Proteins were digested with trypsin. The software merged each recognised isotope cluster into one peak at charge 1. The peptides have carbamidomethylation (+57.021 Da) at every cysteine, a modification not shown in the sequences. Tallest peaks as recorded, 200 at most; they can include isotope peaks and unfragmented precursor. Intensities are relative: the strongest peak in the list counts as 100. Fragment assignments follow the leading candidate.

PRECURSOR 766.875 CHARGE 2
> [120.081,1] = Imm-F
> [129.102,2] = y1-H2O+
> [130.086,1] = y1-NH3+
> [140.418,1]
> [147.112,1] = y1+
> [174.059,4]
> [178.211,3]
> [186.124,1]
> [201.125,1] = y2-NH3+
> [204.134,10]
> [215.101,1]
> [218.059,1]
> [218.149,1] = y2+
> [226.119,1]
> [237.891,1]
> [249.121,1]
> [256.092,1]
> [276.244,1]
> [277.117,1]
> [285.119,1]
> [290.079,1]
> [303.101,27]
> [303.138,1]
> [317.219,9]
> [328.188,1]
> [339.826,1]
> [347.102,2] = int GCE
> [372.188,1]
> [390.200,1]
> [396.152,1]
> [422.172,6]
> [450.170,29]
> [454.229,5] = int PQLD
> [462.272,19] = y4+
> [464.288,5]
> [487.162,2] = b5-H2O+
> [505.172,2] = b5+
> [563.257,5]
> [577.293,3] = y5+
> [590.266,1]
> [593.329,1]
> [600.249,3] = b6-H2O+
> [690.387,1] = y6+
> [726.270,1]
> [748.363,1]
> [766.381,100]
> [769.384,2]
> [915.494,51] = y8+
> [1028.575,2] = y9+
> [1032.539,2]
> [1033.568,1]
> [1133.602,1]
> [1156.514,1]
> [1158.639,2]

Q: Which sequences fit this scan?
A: {"GTGCEIPQLDPFAK": "99%"}

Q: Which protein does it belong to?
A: Uncharacterized protein LOC113505498 (LOC113505498, A0A7E5WU17, Trichoplusia ni), residues 67 to 80.

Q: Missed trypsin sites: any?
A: Zero.